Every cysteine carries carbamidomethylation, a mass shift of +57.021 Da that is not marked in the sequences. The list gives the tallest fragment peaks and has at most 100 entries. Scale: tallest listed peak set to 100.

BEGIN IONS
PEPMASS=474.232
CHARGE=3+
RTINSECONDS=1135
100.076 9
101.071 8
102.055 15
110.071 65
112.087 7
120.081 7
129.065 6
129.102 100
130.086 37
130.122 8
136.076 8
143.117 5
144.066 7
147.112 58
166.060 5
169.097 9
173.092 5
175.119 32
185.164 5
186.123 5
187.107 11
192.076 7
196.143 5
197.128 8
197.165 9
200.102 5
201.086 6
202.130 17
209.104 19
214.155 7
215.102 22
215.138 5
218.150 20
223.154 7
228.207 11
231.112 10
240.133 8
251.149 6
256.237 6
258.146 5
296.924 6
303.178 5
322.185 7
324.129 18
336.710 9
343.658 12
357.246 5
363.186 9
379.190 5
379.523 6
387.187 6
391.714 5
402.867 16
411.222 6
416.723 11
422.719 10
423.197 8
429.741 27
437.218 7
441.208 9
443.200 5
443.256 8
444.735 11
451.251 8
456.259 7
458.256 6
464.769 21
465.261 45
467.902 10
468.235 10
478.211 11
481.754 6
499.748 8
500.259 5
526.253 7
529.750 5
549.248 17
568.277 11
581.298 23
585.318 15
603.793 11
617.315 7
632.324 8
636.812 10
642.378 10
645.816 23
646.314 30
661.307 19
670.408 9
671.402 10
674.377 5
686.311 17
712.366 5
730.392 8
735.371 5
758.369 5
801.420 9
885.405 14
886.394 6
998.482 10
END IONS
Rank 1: VDAHIAQHADSEK
ID confidence: 0.99
Also possible: none
Intensity explained: 44%
Explained peaks: 147.11 y1; 363.19 y3; 478.21 y4; 549.25 y5; 686.31 y6; 343.66 y6++; 885.41 y8; 443.20 y8++; 998.48 y9; 499.75 y9++; 568.28 y10++; 603.79 y11++; 402.87 y11+++; 661.31 y12++; 441.21 y12+++; 215.10 b2; 423.20 b4; 735.37 b7; 529.75 b10++; 129.10 y1-H2O; 130.09 y1-NH3; 173.09 y3-H2O++; 187.11 a2; 258.15 a3; 468.24 prec-H2O+++; 322.19 int. AHI; 324.13 int. DAH; 101.07 immonium Q; 102.06 immonium E; 110.07 immonium H

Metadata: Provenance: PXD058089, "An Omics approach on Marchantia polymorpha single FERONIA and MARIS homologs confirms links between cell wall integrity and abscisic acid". The sample derives from Marchantia polymorpha. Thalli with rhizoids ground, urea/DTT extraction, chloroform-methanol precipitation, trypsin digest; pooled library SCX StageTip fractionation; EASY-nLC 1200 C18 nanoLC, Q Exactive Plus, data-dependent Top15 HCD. Conditions of this sample: run type: fraction series; material: thallus with rhizoids; pooled conditions: Tak-1, Tak-2, Mpfer-1, Mpmri-1; extract: strong cation exchange fractionation; fraction: SCX fraction 8. The digest was prepared with trypsin. Spectra were recorded on Q Exactive Plus using HCD fragmentation.